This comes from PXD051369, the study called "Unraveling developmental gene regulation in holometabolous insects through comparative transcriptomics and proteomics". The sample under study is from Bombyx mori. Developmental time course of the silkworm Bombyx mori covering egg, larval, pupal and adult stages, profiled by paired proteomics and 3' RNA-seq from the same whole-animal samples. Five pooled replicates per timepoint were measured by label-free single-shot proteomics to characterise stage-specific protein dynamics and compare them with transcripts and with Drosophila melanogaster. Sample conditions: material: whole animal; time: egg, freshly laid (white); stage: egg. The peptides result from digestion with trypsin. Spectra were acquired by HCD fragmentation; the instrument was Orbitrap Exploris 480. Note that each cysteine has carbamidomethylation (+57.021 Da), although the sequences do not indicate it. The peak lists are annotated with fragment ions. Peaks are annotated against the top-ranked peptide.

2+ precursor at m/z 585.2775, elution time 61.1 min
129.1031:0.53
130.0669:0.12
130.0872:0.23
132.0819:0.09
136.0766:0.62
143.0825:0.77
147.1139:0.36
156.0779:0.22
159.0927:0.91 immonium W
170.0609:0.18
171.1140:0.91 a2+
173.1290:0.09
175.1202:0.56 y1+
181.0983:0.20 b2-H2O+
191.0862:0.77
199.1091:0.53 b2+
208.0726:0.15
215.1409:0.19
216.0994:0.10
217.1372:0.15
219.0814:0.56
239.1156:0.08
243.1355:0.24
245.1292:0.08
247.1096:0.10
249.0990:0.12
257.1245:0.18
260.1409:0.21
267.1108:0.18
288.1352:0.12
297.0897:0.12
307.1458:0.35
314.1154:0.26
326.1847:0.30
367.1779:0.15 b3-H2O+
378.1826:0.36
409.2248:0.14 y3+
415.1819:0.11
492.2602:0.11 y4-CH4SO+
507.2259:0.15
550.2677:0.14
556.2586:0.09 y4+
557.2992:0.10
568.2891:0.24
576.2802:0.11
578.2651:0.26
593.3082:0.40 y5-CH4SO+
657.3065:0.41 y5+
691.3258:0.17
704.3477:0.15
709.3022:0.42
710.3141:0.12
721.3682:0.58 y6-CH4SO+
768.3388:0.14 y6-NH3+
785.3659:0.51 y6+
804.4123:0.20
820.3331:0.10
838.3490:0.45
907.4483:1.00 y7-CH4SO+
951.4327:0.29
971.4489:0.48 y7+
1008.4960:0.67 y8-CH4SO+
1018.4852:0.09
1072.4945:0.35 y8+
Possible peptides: {"PTWQTM[+15.9949]SFR": 0.99}
PTMs: oxidation on M6
Mass error: +5.9 ppm
Intensity explained: 43%
Backbone bonds with an ion: 7 of 8
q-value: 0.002
Taxon: Bombyx mori
Precursor neutral mass: 1168.540 Da
Order not fixed by the main ion series: S7-F8